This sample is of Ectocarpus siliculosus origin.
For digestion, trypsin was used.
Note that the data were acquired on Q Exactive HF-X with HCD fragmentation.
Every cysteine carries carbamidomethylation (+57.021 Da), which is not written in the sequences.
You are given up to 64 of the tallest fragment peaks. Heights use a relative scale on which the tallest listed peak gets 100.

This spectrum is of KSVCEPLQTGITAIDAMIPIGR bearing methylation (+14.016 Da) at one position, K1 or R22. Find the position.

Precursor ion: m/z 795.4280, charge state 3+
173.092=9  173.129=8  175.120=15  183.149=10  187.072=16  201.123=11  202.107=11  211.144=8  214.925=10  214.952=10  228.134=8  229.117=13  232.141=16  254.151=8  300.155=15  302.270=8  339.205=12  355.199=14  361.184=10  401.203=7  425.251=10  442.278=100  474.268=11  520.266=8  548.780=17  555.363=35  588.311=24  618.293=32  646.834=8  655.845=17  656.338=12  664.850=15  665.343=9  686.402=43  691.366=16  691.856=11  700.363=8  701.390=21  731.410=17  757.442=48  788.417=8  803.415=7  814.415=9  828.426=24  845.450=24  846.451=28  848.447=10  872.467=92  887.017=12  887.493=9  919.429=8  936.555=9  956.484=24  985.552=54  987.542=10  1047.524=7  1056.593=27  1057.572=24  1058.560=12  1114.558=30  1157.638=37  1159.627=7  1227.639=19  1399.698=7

The signal assigned to y4 at 442.278, y8 at 872.467 and y9 at 985.552 is compatible with K1 and not with R22. Modified at K1: K[Methyl]SVCEPLQTGITAIDAMIPIGR.

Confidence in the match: 0.99
Ions assigned: int. TA (173.09), y1 (175.12), int. PL-CO (183.15), int. ID-CO (201.12), int. PL (211.14), int. ID (229.12), y2 (232.14), int. PLQ (339.21), int. TAID (401.20), y4-NH3 (425.25), y4 (442.28), b9-H2O++ (520.27), b10-H2O++ (548.78), y5 (555.36), b5 (618.29), b12-H2O++ (655.85), b12-NH3++ (656.34), b12++ (664.85), y6 (686.40), b13-H2O++ (691.37), b13-NH3++ (691.86), b13++ (700.36), y7 (757.44), b15++ (814.42), b7 (828.43), y8 (872.47), b8 (956.48), y9 (985.55), y10 (1056.59), b10 (1114.56), y11 (1157.64), b11 (1227.64)
Likely also present: DALNGEGPTFTIDVSDHSLSDGVGSLNLEGR, 4+, precursor 793.88. Ions: b2 (187.07), b3 (300.16), y3 (361.18), y4 (474.27), y5 (588.31), y6 (701.39), y8 (845.45)